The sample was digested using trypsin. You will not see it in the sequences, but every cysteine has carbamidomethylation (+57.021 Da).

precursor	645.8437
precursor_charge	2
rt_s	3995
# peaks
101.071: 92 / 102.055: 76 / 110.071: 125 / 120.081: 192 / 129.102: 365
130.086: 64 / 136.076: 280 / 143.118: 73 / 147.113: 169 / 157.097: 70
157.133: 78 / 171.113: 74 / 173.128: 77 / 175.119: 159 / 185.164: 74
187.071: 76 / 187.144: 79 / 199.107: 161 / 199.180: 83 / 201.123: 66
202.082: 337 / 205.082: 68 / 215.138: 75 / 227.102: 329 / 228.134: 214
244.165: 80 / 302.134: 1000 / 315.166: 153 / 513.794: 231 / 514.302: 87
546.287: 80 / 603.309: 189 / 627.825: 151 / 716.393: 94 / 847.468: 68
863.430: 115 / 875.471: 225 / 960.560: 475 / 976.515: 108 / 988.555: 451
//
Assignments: y1-H2O 129.102; b2 202.082; y7 603.309; y1 147.113; b3 315.166; y9 863.430; y10 976.515; y8 716.393; y6 546.287; y1-NH3 130.086
ID: SNILM[+15.9949]LGPTGSGK (70%); or SNILM[+15.9949]IGPTGSGK (20%)